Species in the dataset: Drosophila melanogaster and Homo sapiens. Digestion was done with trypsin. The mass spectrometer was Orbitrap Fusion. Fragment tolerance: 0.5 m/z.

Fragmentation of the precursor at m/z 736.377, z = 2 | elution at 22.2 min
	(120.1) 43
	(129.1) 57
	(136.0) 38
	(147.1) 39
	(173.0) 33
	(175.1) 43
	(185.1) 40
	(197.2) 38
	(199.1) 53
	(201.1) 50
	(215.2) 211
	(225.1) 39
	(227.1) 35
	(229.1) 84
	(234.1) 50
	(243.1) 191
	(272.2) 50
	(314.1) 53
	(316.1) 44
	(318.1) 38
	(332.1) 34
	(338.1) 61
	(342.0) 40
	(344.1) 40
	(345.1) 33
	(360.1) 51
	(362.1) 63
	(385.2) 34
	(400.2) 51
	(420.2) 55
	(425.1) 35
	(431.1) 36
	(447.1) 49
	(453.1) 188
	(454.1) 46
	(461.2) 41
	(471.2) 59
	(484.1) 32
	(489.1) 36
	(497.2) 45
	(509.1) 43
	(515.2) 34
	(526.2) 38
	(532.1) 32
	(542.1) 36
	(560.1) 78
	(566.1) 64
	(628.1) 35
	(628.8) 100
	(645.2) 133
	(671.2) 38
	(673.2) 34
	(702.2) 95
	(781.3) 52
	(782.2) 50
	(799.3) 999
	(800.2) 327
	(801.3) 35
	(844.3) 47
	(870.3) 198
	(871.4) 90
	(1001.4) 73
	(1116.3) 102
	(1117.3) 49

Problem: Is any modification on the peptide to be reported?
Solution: No reportable modification.

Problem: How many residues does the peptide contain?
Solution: It has 14 residues.

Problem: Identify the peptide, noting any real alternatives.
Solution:
* ELLDMAPGPSVQSK: 99%

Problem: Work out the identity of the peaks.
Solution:
799.3 → y8
800.2 → y8 M+1
215.2 → a2
870.3 → y9
243.1 → b2
453.1 → b4-H2O
645.2 → y6
1116.3 → y11
702.2 → y7
871.4 → y9 M+1
1001.4 → y10
362.1 → y3
338.1 → b3-H2O
471.2 → b4
129.1 → y1-H2O
781.3 → y8-H2O
234.1 → y2
1117.3 → y11 M+1
454.1 → b4-H2O M+1
461.2 → y4
344.1 → y3-H2O
147.1 → y1
225.1 → b2-H2O
673.2 → b6

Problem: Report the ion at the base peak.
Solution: The signal at m/z 799.3 corresponds to y8, namely the last 8 residues (PGPSVQSK), charge 1+.

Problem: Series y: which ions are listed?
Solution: y1, y2, y3, y4, y6, y7, y8, y9, y10 and y11.

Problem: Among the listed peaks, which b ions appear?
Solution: b2, b4 and b6.

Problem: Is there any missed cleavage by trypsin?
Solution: No.